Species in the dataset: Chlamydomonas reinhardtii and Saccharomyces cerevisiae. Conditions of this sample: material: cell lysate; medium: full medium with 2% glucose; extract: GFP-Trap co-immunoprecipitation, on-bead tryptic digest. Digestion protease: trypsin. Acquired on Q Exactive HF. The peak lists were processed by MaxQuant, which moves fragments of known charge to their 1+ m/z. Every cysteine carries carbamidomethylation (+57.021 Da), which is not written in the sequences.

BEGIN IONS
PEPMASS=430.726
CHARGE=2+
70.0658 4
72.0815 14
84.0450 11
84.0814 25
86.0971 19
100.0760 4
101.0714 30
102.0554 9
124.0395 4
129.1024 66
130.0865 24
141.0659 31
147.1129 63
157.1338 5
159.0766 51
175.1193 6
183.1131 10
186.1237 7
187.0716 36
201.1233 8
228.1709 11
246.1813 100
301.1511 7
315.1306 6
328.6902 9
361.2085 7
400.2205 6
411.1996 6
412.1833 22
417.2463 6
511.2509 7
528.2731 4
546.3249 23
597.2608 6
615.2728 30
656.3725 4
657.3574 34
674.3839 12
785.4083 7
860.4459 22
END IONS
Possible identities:
* GEQGKDVK (very strong)
Observed mass: 859.437 Da
Specificity: one end was not made by the enzyme
Residues the ladder does not order: G1-E2, G4-K5
Peak identities:
147.1129  y1 +K
246.1813  y2 +V
361.2085  y3 +D
546.3249  y5 +GK
674.3839  y6 +Q
187.0716  b2 +GE
315.1306  b3 +Q
615.2728  b6 +GKD
129.1024  y1-H2O
130.0865  y1-NH3
228.1709  y2-H2O
656.3725  y6-H2O
657.3574  y6-NH3
328.6902  y6-H2O++
785.4083  y7-H2O
597.2608  b6-H2O
159.0766  a2
860.4459  prec
186.1237  internal GK
301.1511  internal GKD
400.2205  internal GKDV
72.0815  imm(V)
84.0450  imm(E-H2O)
84.0814  imm(K-NH3)
101.0714  imm(Q)
102.0554  imm(E)